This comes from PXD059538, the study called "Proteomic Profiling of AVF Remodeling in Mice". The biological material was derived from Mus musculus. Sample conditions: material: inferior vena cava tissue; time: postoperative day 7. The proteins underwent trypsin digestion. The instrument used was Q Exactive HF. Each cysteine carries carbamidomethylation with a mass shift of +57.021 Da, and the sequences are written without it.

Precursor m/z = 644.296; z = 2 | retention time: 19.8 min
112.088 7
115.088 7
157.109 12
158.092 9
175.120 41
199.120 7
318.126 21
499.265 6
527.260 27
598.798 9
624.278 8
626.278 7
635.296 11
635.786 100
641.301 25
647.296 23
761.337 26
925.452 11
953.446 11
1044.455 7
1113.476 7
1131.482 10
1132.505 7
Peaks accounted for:
m/z 175.120: y1
m/z 647.296: y6
m/z 761.337: y7
m/z 1044.455: y10
m/z 1131.482: y11
m/z 527.260: b5
m/z 641.301: b6
m/z 953.446: b10
m/z 1113.476: b11
m/z 157.109: y1-H2O
m/z 158.092: y1-NH3
m/z 318.126: y2-NH3
m/z 624.278: b6-NH3
m/z 499.265: a5
m/z 925.452: a10
m/z 635.296: p-H2O^2+
m/z 635.786: p-NH3^2+
m/z 112.088: imm R-NH3
Putative IDs:
1. RSGPENPGSACR: near certain
Modifications: only the fixed ones
Matched intensity: 91%
Bonds covered: 6 of 11
Protein: Coagulation factor V (F5, O88783)
Location: 1675-1686
Taxon: Mus musculus
Measured neutral mass: 1286.577 Da
Stretches of unproven order: G3-E5, P7-A10